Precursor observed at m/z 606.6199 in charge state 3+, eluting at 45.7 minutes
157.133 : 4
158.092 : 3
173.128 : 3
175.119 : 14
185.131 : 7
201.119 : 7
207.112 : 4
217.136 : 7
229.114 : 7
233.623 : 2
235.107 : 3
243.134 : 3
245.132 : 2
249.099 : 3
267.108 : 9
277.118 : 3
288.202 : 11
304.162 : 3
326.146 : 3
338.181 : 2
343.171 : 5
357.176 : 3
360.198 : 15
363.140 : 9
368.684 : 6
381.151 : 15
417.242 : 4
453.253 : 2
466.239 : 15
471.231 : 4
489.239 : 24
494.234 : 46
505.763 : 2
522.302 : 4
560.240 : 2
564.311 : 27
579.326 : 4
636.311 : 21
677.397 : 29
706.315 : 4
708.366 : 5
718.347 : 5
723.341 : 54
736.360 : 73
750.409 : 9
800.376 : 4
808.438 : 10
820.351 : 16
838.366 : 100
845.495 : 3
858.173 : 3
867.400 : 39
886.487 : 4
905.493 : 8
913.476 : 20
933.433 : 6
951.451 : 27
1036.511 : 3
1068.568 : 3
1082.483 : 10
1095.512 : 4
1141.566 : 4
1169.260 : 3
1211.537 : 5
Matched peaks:
y1+ 175.119
y3+ 360.198
y4+ 489.239
y5+ 636.311
y6+ 723.341
y7+ 838.366
y8+ 951.451
y9+ 1082.483
y10+ 1211.537
b2+ 267.108
b3+ 381.151
b4+ 494.234
b5++ 304.162
b6+ 736.360
b6++ 368.684
b7+ 867.400
b9+ 1095.512
y1-NH3+ 158.092
y3-NH3+ 343.171
y4-H2O+ 471.231
y6-NH3+ 706.315
y7-H2O+ 820.351
y8-H2O+ 933.433
b2-H2O+ 249.099
b3-H2O+ 363.140
b6-H2O+ 718.347
a4+ 466.239
a6+ 708.366
internal-SF-CO 207.112
internal-ML-CO 217.136
internal-SF 235.107
internal-IE 243.134
internal-ML 245.132
internal-FE 277.118
internal-ENI 357.176
Peptide: HENIIEMLDSFENAR (confident, 99%)
Molecular formula: C77H120N22O27S
Error: -1.9 ppm
Bonds covered: 12 of 14
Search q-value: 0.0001
Observed mass: 1816.838 Da
Looks chimeric with: LASLHIDYPMLFELR (3+, m/z 606.66): y2+ 288.202, y3+ 417.242, b5+ 522.302, y4+ 564.311, y5+ 677.397, b7+ 750.409, y6+ 808.438, y7+ 905.493, b8+ 913.476, b10+ 1141.566

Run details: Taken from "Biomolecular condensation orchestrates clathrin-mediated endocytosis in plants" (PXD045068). The sample is from Arabidopsis thaliana. The sample: strain: PSB-D; material: cell suspension culture. The proteins underwent trypsin digestion. Instrument used: Q Exactive.